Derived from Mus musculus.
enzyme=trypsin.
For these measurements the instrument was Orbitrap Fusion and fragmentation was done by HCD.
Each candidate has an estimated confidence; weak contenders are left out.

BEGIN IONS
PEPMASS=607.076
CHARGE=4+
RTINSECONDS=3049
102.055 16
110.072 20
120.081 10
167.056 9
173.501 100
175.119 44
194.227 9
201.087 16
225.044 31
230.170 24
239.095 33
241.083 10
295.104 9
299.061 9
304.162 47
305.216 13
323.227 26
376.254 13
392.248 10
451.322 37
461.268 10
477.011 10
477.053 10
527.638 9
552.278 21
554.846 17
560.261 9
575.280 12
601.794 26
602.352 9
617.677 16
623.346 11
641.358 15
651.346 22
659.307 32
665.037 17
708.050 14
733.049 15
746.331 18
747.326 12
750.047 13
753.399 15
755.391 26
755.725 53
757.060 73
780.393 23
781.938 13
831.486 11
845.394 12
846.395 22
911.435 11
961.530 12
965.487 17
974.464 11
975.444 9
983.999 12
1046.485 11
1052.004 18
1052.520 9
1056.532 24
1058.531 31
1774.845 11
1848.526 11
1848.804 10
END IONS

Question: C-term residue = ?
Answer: R, arginine.

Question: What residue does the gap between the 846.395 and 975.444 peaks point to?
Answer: With a residue mass of 129.043, glutamate (E) matches the gap of 129.049.

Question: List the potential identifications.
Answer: [+304.2071]-K[+304.2071]LEEDRAEAAEAAEER
Estimated probability: 0.99
Close rivals: none

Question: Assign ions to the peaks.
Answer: 175.119 = y1; 304.162 = y2; 575.280 = y5; 846.395 = y8; 975.444 = y9; 1046.485 = y10; 601.794 = y11 2+; 659.307 = y12 2+; 554.846 = b4 2+; 617.677 = b11 3+; 961.530 = b12 2+; 641.358 = b12 3+; 665.037 = b13 3+; 708.050 = b14 3+; 781.938 = b8-NH3 2+; 102.055 = imm E; 305.216 = tag ion

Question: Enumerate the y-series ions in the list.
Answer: y1, y2, y5, y8, y9, y10, y11 and y12.